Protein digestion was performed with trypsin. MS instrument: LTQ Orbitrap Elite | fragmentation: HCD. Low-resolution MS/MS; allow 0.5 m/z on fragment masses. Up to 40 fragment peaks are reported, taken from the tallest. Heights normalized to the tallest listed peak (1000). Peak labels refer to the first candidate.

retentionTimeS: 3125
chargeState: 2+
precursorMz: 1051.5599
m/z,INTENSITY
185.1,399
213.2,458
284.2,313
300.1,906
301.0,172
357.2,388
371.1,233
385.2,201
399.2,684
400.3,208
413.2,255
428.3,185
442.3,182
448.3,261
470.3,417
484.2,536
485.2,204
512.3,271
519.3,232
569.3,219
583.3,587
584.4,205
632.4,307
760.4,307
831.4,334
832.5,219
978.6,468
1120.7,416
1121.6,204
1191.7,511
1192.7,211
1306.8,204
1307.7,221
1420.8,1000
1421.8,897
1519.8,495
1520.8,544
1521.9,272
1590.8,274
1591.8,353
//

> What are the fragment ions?
448.3 y4 | 519.3 y5 +A | 632.4 y6 +L | 760.4 y7 +Q | 831.4 y8 +A | 978.6 y9 +F | 1120.7 y11 +AA | 1191.7 y12 +A | 1306.8 y13 +D | 1420.8 y14 +N | 1519.8 y15 +V | 1590.8 y16 +A | 213.2 b2 +VL | 284.2 b3 +A | 399.2 b4 +D | 512.3 b5 +L | 583.3 b6 +A | 185.1 a2 | 371.1 a4 | 400.3 b4 isotope | 584.4 b6 isotope | 832.5 y8 isotope | 1121.6 y11 isotope | 1192.7 y12 isotope | 1421.8 y14 isotope | 1520.8 y15 isotope

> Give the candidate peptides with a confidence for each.
VLADLAVNDAAAFAQLAETAK
How sure: confident, 99%

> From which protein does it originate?
Large ribosomal subunit protein bL20 (rplT, B8I169, Ruminiclostridium cellulolyticum), residues 94 to 114.

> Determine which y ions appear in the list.
y4, y5, y6, y7, y8, y9, y11, y12, y13, y14, y15 and y16.

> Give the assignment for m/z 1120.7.
The annotation at m/z 1120.7 is y11, which stands for the last 11 residues (AAFAQLAETAK), charge 1+.